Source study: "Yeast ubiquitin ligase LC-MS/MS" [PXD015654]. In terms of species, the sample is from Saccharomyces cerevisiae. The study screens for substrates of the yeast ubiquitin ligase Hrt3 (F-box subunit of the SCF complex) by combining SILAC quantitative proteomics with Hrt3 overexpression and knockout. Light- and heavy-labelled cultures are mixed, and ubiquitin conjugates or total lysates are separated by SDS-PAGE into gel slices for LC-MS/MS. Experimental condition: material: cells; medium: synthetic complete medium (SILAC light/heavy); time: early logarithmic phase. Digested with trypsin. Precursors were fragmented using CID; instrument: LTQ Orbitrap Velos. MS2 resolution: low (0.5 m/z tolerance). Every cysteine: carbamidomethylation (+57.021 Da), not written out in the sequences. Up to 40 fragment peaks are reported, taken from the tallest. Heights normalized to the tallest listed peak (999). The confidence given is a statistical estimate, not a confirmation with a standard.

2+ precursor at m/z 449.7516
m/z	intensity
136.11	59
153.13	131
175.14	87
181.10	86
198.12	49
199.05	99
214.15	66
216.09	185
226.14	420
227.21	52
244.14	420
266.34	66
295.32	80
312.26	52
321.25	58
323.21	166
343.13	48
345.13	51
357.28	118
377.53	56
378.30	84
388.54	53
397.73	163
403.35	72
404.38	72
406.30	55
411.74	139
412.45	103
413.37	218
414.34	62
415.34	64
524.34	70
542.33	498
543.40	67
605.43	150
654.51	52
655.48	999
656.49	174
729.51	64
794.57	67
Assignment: ENGIQLPK, probable, 85%
Theoretical neutral mass: 897.4920 Da; Cleavages seen: 2 of 7; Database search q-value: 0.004; From protein: G2/mitotic-specific cyclin-2 (CLB2, P24869); Organism: Saccharomyces cerevisiae; Measured neutral mass: 897.489 Da
Identified fragments: 216.09: a2; 226.14: b2-H2O or y2-H2O; 244.14: b2 or y2; 357.28: y3; 524.34: b5-H2O; 542.33: b5; 543.40: b5 13C; 655.48: y6; 656.49: y6 13C